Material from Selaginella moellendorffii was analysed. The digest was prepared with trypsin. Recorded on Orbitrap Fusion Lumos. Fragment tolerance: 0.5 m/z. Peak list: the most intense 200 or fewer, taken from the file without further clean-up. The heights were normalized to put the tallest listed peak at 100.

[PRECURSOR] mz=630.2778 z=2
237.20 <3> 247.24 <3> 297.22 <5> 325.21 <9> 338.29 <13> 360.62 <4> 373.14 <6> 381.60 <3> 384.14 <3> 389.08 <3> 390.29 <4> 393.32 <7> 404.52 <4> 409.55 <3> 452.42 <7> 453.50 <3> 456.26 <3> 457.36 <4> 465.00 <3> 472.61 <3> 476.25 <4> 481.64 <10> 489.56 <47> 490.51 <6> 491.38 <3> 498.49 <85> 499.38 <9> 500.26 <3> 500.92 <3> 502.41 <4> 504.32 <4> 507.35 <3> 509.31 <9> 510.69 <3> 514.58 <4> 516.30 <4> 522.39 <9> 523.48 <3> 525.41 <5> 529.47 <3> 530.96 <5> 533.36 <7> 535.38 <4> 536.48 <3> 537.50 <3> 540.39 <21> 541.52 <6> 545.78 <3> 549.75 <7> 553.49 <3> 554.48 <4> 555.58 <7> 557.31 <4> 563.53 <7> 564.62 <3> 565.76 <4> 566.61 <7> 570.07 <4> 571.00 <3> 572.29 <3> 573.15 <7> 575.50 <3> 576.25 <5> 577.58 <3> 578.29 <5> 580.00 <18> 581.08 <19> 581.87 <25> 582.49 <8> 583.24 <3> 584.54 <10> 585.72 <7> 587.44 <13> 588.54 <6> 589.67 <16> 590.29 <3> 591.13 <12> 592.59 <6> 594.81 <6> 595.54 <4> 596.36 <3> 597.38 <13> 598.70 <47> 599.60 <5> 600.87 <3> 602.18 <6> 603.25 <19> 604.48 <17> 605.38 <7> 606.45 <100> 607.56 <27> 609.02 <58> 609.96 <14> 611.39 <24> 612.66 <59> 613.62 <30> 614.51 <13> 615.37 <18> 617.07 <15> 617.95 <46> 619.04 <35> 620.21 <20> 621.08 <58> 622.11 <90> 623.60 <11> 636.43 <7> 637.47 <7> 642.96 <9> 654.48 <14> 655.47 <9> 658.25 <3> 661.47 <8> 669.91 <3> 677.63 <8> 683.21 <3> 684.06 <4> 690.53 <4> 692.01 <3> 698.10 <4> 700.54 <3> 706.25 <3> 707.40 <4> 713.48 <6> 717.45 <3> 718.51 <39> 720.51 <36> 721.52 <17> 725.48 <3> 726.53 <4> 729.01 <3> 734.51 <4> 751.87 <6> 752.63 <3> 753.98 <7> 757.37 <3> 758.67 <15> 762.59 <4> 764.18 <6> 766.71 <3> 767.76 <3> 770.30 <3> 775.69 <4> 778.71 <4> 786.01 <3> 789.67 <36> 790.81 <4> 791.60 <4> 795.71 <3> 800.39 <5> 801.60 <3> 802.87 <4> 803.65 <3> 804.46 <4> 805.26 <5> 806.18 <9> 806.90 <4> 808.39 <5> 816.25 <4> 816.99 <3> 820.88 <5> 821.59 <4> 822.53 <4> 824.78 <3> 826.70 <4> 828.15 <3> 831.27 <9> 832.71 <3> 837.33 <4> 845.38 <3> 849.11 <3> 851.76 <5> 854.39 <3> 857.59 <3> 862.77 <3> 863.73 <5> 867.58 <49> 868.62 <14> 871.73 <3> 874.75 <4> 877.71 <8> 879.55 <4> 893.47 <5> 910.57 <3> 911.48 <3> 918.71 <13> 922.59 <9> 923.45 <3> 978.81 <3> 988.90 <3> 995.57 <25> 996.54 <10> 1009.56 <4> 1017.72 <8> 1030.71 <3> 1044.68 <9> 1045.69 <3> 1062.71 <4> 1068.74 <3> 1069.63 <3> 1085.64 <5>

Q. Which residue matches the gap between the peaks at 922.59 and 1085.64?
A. The gap is 163.05, which matches tyrosine (Y), residue mass 163.06.

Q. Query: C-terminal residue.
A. R (arginine).

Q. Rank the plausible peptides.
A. TYQM(+15.99)NPGNYR - 99%

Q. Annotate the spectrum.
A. [(247.24, "b2-H2O"), (338.29, "y2"), (393.32, "b3"), (452.42, "y3"), (498.49, "y8 2+"), (509.31, "y4"), (522.39, "b4-H2O"), (523.48, "b4-H2O isotope"), (540.39, "b4"), (541.52, "b4 isotope"), (580.00, "y9 2+"), (606.45, "y5"), (607.56, "y5 isotope"), (621.08, "parent-H2O 2+"), (636.43, "b5-H2O"), (654.48, "b5"), (720.51, "y6"), (721.52, "y6 isotope"), (867.58, "y7"), (868.62, "y7 isotope"), (922.59, "b8"), (923.45, "b8 isotope"), (995.57, "y8"), (996.54, "y8 isotope"), (1085.64, "b9")]

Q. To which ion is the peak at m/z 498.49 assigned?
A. The identity of the m/z 498.49 peak is y8 2+: the last 8 residues (QMNPGNYR), charge 2+.